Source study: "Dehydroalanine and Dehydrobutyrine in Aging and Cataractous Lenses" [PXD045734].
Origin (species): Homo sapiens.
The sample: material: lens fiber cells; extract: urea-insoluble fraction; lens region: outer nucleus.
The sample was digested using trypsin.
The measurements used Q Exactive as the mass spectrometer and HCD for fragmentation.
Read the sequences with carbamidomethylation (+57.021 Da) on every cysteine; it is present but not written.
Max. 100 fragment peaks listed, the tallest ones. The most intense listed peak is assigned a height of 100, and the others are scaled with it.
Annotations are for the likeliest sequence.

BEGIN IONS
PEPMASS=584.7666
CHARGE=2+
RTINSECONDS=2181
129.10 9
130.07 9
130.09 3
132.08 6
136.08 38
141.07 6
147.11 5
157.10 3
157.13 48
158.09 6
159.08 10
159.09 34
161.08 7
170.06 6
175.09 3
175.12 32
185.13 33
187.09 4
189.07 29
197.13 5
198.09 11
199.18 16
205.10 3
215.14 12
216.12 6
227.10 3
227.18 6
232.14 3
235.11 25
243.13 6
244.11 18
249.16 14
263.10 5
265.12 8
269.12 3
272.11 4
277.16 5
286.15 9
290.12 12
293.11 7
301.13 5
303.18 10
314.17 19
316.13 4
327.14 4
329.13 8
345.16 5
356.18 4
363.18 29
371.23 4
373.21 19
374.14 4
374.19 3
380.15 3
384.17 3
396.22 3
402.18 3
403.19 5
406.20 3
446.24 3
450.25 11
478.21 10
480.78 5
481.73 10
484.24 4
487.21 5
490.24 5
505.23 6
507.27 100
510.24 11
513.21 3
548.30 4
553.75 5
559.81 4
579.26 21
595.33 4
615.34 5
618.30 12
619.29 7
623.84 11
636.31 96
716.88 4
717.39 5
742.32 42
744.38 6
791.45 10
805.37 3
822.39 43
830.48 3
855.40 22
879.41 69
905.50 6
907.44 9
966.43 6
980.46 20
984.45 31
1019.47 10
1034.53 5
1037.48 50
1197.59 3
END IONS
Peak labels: 175.12 = y1, 303.18 = y2, 450.25 = y3, 507.27 = y4, 636.31 = y5, 822.39 = y6, 879.41 = y7, 980.46 = y8, 1037.48 = y9, 189.07 = b2, 290.12 = b3, 158.09 = y1-17, 286.15 = y2-17, 490.24 = y4-17, 618.30 = y5-18, 619.29 = y5-17, 805.37 = y6-17, 403.19 = y6-17^2, 481.73 = y8-18^2, 1019.47 = y9-18, 510.24 = y9-18^2, 272.11 = b3-18, 329.13 = b4-18, 161.08 = a2, 141.07 = internal GT-18, 159.08 = internal GT, 205.10 = internal GF, 244.11 = internal GW, 316.13 = internal WE, 327.14 = internal TGW-18, 345.16 = internal TGW, 402.18 = internal GTGW, 159.09 = imm(W)
ID: MGTGWEGFQR
Confidence: firm, 99%
Also possible: none in contention
PTMs: none | Chemical formula: C51H73N15O15S | Taxon: Homo sapiens | Order taken from the database: none